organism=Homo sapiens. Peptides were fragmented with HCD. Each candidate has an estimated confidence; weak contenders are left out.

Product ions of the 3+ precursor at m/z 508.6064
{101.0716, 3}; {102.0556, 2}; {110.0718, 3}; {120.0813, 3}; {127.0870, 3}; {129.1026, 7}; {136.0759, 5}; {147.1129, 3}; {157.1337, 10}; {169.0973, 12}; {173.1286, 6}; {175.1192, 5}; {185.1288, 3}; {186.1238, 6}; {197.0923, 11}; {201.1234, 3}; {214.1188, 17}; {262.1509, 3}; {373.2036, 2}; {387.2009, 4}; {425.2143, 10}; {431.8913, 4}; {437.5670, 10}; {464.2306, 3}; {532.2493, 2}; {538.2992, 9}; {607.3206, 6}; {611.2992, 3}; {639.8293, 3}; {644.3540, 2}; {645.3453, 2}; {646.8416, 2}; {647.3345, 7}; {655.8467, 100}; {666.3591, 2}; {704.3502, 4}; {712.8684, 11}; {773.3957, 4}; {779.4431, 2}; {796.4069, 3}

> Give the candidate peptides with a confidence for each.
VNPYRDLQIYSR
Certainty: very high, 99%
Runners-up: none close

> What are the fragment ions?
101.0716 immonium Q | 136.0759 immonium Y | 175.1192 y1 | 186.1238 a2 | 197.0923 b2-NH3 | 214.1188 b2 | 262.1509 y2 | 425.2143 y3 | 437.5670 y10+++ | 532.2493 internal PYRD | 538.2992 y4 | 607.3206 y9++ | 646.8416 y10-H2O++ | 647.3345 y10-NH3++ | 655.8467 y10++ | 666.3591 y5 | 704.3502 y11-NH3++ | 712.8684 y11++ | 773.3957 internal PYRDLQ | 779.4431 y6